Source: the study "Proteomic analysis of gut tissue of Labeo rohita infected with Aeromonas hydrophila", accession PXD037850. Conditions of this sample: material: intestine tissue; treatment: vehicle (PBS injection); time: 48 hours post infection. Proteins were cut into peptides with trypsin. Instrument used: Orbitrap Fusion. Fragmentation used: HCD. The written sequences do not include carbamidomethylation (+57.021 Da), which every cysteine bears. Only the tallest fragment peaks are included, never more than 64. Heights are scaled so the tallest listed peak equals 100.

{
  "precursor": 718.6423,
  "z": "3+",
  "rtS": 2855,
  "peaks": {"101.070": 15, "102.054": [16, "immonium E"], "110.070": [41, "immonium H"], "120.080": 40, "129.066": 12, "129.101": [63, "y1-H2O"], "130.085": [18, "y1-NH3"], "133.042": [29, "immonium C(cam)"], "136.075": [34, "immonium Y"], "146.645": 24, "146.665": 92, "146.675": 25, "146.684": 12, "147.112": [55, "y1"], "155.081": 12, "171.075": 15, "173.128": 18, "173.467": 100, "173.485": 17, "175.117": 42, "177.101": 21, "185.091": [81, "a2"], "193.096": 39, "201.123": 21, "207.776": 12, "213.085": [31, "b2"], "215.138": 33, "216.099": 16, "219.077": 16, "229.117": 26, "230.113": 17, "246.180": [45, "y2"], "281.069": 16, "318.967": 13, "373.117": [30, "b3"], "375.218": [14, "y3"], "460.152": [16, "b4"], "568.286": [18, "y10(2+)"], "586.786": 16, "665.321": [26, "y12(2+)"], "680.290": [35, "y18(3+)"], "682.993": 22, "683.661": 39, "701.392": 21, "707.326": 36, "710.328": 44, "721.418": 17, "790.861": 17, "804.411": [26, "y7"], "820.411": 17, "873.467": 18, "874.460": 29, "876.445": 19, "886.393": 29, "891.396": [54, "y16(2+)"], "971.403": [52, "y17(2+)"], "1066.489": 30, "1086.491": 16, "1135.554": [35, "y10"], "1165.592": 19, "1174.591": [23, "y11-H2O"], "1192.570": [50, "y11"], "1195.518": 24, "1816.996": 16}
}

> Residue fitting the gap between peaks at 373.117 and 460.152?
The distance between the peaks is 87.035, which fits the residue mass of serine (S), 87.032.

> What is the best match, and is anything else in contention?
1. DPCSDSYHGPYANSEVEVK: high